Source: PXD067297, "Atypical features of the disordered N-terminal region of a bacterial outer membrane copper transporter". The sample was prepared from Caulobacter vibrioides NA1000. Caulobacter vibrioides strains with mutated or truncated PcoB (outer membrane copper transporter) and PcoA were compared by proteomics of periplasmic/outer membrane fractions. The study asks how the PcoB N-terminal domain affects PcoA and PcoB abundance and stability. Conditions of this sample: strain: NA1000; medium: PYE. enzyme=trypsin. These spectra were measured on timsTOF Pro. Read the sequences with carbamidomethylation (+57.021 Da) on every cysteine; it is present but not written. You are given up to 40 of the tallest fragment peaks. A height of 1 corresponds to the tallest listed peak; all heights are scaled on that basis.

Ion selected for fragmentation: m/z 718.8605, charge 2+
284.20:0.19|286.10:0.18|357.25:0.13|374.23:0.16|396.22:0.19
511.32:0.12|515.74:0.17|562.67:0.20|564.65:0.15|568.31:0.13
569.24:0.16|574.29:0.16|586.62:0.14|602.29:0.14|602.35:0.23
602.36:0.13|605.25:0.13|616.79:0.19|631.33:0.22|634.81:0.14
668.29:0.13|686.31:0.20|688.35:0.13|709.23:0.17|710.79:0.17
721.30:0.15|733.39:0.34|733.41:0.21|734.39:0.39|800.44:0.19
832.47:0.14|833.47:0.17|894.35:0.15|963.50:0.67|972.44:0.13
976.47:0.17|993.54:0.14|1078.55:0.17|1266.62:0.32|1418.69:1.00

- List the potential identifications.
  GLTSDMVMDILNK [0.99]

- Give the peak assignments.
  963.50 [y8], 733.39 [y6], 1266.62 [y11], 602.35 [y5], 686.31 [b7-H2O], 374.23 [y3], 832.47 [y7], 605.25 [b6]

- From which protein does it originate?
  Endolytic murein transglycosylase (mltG, A0A0H3C7B6), residues 144 to 156.

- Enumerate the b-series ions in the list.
  b6.

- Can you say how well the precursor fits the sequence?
  +0.9 ppm, based on a calculated m/z of 718.8598.